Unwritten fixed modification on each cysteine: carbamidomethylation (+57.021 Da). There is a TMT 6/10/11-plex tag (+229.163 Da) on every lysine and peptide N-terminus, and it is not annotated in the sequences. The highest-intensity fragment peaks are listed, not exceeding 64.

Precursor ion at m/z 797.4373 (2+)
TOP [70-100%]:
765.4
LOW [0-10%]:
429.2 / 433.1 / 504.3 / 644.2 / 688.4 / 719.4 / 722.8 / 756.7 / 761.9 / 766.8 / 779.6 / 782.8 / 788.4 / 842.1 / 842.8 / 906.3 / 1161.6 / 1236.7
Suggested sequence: QASQM[+15.9949]DALAGK
Certainty: 0.90
Monoisotopic mass: 1592.8598 Da | Precursor error: +0.2 ppm | Matched intensity: 12% | Bond coverage: 3 of 10 | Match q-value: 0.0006 | Measured neutral mass: 1592.860 Da | Order not shown by the fragments: Q1-D6, A7-L8, G10-K11
Fragment matches: 688.4 is y5; 906.3 is b6; 788.4 is prec-H2O(2+); 504.3 is y3; 1161.6 is b9

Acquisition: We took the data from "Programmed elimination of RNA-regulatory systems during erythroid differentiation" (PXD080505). Species in the dataset: Homo sapiens and Mus musculus. Experimental condition: material: sorted blood reticulocytes; method: TMT multiplexed, SPS-MS3 with FAIMS; fraction: BPRP fraction 12. Proteins were subjected to digestion with trypsin. The peptide ions were fragmented by CID. Fragment tolerance: 0.5 m/z.